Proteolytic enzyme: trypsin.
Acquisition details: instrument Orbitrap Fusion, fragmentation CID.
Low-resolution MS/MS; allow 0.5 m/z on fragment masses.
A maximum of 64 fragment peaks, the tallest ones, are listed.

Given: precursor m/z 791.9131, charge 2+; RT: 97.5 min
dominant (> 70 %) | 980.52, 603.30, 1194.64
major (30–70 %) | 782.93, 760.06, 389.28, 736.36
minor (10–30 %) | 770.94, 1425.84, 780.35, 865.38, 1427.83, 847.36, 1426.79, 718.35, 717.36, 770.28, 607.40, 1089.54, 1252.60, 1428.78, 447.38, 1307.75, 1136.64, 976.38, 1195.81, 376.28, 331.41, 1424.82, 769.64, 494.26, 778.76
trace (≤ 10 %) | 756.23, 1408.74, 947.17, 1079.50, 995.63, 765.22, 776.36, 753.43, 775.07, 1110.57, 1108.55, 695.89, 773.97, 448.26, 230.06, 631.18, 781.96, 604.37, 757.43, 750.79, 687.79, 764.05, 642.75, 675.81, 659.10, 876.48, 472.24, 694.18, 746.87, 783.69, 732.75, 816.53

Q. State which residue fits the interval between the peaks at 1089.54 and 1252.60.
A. The residue mass of tyrosine (Y) is 163.06, which matches the gap of 163.06.

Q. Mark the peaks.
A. 389.28 = y3, 494.26 = b2, 603.30 = y5, 604.37 = y5 isotope, 607.40 = b3, 718.35 = y6 or b4-H2O, 736.36 = b4, 782.93 = prec-H2O^2+, 847.36 = y7, 865.38 = b5, 976.38 = y8, 980.52 = b6, 1079.50 = b7, 1089.54 = y9, 1194.64 = b8, 1195.81 = b8 isotope, 1252.60 = y10, 1307.75 = b9, 1408.74 = b10

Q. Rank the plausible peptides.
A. [TMT6plex]-TYLEEDVDLTR
Confidence: 0.99

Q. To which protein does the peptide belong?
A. General vesicular transport factor (PAPYR_4692, A0ABQ8UJJ9), residues 56 to 66.